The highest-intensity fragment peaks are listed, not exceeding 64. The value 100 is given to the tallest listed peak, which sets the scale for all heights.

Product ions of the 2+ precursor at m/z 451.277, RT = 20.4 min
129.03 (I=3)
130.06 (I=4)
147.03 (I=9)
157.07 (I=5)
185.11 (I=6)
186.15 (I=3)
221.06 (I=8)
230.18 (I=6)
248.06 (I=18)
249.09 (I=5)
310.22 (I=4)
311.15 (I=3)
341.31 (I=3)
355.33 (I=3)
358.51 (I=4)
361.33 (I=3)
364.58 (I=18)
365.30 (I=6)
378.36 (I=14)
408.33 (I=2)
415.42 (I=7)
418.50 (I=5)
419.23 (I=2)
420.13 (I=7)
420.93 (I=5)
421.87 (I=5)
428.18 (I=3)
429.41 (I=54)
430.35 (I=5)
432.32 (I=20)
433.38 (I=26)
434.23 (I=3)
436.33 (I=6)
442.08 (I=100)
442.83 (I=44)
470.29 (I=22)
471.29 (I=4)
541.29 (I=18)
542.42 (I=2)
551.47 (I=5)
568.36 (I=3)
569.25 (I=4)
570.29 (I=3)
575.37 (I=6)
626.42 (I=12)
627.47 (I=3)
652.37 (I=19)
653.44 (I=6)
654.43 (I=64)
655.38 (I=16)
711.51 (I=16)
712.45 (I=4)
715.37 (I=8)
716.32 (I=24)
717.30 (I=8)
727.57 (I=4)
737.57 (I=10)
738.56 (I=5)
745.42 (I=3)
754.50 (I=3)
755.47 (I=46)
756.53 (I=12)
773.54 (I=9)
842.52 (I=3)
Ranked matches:
- RLAEALTK - 0.99
Intensity explained: 49%
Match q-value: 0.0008
Protein's organism: Bacillus subtilis
Residues whose order the peaks leave open: L2-A3
What each peak is: y1-NH3 at 130.06, y1 at 147.03, y2-H2O at 230.18, y2 at 248.06, b3 at 341.31, y3 at 361.33, b7^2 at 378.36, y4 at 432.32, parent-H2O^2 at 442.08, b4 at 470.29, b4 13C at 471.29, b5 at 541.29, b5 13C at 542.42, a6 at 626.42, b6 at 654.43, b6 13C at 655.38, y7 at 745.42, b7 at 755.47, b7 13C at 756.53

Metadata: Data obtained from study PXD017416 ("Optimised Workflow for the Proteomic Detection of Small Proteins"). The sample was obtained from Bacillus subtilis subsp. subtilis str. 168. The sample: strain: 168 trp+; material: cells; extract: Lys-C digest; method: LTQ Orbitrap Elite, CID. How were the ions fragmented? By CID. Low-resolution MS/MS; allow 0.5 m/z on fragment masses.